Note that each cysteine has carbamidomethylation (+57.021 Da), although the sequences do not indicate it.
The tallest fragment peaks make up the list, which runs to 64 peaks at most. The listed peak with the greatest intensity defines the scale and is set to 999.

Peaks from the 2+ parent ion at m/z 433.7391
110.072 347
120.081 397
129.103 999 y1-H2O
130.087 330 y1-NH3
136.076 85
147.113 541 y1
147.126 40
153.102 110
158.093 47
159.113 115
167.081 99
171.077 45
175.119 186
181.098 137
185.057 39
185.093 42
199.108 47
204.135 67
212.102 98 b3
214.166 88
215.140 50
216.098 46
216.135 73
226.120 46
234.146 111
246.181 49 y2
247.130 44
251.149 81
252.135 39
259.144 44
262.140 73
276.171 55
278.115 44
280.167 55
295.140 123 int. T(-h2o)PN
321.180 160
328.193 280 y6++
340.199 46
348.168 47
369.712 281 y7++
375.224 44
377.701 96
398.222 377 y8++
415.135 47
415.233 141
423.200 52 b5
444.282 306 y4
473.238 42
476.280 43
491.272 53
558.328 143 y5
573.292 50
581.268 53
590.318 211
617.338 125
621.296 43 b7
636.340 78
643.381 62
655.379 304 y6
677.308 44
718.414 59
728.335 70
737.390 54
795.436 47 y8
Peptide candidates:
* AGT(-h2o)PNPTVK (90%)
Molecular formula: C38H63N11O12
Calculated mass: 865.4658 Da
Error: -2.4 ppm
Intensity explained: 49%
Species: Danio rerio
Measured neutral mass: 865.464 Da
Order not shown by the fragments: P6-T7

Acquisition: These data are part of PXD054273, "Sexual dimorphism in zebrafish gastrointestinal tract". The sample was taken from Danio rerio. Digest: trypsin. Recorded with HCD fragmentation (instrument: Q Exactive HF).